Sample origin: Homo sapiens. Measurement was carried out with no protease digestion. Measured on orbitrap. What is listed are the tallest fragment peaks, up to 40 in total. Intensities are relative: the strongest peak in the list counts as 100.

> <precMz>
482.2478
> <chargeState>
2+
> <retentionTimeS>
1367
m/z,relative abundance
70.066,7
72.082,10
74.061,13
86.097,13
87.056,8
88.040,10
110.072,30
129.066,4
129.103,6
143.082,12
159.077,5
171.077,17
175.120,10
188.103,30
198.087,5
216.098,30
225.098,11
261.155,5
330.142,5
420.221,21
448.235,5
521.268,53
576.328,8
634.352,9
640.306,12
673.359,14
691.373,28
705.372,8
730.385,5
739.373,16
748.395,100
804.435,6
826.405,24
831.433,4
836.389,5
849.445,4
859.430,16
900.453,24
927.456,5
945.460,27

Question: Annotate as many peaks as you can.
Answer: 175.120: y1 +R | 420.221: y4 +STG | 521.268: y5 +T | 634.352: y6 +L | 691.373: y7 +G | 748.395: y8 +G | 849.445: y9 +T | 216.098: b2 +NT | 330.142: b4 +GG | 673.359: y7-H2O | 730.385: y8-H2O | 831.433: y9-H2O | 198.087: b2-H2O | 87.056: a1 | 188.103: a2 | 159.077: int TG | 74.061: imm T | 86.097: imm L/I

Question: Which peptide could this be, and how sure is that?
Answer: NTGGLTSTGR
Estimated confidence: 99%
Alternatives: none

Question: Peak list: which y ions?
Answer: y1, y4, y5, y6, y7, y8 and y9.